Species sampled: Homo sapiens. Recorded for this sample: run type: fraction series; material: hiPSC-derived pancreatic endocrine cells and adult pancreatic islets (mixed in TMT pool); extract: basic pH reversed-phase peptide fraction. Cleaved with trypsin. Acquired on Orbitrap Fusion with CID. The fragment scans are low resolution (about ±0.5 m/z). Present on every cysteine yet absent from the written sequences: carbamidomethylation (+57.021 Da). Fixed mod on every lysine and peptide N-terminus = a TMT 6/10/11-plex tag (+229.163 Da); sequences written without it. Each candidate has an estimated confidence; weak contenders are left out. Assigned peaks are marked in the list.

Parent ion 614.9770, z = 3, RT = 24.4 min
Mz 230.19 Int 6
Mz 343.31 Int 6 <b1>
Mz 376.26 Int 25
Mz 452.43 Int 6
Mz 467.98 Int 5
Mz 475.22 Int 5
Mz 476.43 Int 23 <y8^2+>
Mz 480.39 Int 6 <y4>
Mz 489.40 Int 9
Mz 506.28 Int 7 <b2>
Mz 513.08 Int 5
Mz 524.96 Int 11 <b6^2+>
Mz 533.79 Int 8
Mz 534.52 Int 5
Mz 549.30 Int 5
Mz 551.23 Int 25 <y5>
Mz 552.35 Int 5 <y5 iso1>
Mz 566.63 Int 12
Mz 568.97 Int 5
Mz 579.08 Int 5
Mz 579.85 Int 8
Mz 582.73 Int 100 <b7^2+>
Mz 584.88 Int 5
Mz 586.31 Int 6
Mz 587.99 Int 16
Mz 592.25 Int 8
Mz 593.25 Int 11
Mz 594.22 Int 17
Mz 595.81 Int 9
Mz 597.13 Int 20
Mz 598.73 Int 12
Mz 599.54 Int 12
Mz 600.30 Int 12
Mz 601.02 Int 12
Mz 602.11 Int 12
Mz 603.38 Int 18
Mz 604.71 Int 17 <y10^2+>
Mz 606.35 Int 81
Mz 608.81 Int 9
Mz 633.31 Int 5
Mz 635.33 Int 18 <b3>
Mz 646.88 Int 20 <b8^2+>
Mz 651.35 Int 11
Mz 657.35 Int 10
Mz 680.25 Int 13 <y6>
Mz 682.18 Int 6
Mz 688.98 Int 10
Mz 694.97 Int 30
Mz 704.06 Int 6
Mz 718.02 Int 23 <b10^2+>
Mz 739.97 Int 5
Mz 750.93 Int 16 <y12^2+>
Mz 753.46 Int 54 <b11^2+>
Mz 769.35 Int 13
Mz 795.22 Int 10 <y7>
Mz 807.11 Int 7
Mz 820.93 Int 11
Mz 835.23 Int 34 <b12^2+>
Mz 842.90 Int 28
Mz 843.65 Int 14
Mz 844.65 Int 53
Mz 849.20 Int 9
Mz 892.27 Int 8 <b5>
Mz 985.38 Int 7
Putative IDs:
#1 LYEQERDEAAAYR 99%
Modifications: only the fixed ones
Molecular formula: C77[13C]4H124N21[15N]O27
Monoisotopic mass: 1841.9111 Da
Precursor mass error: -1.0 ppm
Intensity explained: 40%
Cleavages seen: 11 of 12
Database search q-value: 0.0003
Species: Homo sapiens
Observed mass: 1841.909 Da
Order taken from the database: Q4-E5